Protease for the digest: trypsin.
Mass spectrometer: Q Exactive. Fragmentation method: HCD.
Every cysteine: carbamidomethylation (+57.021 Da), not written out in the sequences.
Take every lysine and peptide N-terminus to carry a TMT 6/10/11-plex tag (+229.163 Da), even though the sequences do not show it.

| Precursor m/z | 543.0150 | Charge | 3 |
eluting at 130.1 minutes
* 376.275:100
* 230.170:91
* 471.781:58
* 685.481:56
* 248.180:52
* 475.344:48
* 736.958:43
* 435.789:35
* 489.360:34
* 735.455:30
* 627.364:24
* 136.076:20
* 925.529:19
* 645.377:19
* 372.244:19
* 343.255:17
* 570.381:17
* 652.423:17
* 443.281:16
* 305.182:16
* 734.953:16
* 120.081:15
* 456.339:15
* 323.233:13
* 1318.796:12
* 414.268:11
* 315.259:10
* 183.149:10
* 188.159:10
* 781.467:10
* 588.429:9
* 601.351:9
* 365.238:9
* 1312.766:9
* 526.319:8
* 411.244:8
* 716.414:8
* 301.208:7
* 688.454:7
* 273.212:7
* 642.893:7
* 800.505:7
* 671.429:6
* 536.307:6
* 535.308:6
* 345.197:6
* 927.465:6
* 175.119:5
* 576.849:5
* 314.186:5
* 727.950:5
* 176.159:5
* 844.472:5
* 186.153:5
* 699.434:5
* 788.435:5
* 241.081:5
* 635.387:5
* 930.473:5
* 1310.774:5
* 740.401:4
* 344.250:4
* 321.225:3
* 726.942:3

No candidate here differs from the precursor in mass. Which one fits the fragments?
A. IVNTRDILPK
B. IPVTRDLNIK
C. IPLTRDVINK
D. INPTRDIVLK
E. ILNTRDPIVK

Result: E, ILNTRDPIVK. In terms of matched b and y ions, the counts are 3 for A, 4 for B, 3 for C, 5 for D and 13 for E.

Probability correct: 99%
Annotated peaks: 376.275 (y1), 475.344 (y2), 588.429 (y3), 685.481 (y4), 800.505 (y5), 642.893 (y9^2+), 343.255 (b1), 456.339 (b2), 570.381 (b3), 671.429 (b4), 414.268 (b5^2+), 471.781 (b6^2+), 576.849 (b8^2+), 925.529 (b6-17), 315.259 (a1), 230.170 (cleaved tag)